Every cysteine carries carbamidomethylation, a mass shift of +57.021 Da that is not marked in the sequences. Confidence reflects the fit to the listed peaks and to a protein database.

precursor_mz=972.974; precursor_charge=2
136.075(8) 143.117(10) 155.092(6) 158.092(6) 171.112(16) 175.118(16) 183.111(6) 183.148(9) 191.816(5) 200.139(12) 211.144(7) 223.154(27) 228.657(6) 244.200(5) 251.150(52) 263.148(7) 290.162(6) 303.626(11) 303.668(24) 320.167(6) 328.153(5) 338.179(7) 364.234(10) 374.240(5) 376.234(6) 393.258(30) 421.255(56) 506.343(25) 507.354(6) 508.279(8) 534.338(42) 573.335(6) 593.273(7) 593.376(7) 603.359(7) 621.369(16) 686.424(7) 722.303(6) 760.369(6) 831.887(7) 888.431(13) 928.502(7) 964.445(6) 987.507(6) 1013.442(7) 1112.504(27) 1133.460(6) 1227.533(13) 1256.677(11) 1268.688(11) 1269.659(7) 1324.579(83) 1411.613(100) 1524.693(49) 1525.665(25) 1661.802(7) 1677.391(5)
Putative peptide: GILHLSPDVYQEMEASR
Certainty: 99%
PTMs: none | Calculated mass: 1943.9411 Da | Matched intensity: 70% | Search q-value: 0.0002 | Observed mass: 1943.933 Da
Assignments: y12 1411.613, y11 1324.579, b4 421.255, internal-LH 251.150, y13 1524.693, b5 534.338, a4 393.258, internal-LH-CO 223.154, y9 1112.504, a5 506.343, b2 171.112, y1 175.118, b6 621.369, y10 1227.533, internal-ILH 364.234, a2 143.117, immonium Y 136.075, y8 1013.442, a6 593.376, internal-HLS 338.179, b6-H2O 603.359, y5 593.273, y6 722.303, y1-NH3 158.092

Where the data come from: Species in the dataset: Caenorhabditis elegans and Homo sapiens. Proteins were subjected to digestion with trypsin. Fragmentation was carried out by HCD, with Q Exactive HF as the instrument.